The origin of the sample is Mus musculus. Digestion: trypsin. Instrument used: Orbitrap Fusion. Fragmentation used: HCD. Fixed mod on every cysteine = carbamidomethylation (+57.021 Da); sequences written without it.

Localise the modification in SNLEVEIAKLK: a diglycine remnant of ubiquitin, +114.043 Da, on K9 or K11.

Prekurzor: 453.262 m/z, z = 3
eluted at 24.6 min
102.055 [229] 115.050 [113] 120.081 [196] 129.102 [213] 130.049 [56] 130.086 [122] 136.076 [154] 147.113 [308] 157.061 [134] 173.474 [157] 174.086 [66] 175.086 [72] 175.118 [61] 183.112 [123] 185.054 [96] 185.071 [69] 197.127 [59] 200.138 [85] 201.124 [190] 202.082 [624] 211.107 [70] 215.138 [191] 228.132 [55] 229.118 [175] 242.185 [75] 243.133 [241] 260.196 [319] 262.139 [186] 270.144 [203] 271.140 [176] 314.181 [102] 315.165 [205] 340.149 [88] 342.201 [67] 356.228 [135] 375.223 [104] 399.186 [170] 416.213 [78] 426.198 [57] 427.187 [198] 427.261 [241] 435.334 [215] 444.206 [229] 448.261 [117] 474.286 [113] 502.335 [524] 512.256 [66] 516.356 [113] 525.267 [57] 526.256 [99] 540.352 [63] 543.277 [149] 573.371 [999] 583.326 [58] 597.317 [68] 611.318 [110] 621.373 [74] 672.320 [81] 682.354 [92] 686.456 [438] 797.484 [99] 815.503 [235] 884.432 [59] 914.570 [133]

The modification sits at K9, so the peptide is SNLEVEIAK(gg)LK. Compatible with y(1) at 147.113 and y(2) at 260.196: K9. Not compatible: K11.

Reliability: 99%
Fragment ions: 573.371 -> y(4), 202.082 -> b(2), 502.335 -> y(3), 686.456 -> y(5), 260.196 -> y(2), 147.113 -> y(1), 243.133 -> internal-LE, 815.503 -> y(6), 444.206 -> b(4), 102.055 -> immonium E, 129.102 -> y(1)-H2O, 315.165 -> b(3), 427.187 -> b(4)-NH3, 215.138 -> internal-LE-CO, 201.124 -> internal-EV-CO, 229.118 -> internal-EV, 543.277 -> b(5), 356.228 -> internal-K(gg)L, 914.570 -> y(7), 130.086 -> y(1)-NH3, 314.181 -> internal-AK(gg), 797.484 -> y(6)-H2O, 526.256 -> b(5)-NH3, 185.054 -> b(2)-NH3, 200.138 -> internal-NL-CO, 672.320 -> b(6), 416.213 -> a(4), 242.185 -> y(2)-H2O, 211.107 -> internal-EV-H2O, 342.201 -> internal-LEV, 174.086 -> a(2), 540.352 -> internal-IAK(gg)L, 525.267 -> b(5)-H2O, 426.198 -> b(4)-H2O, 228.132 -> internal-NL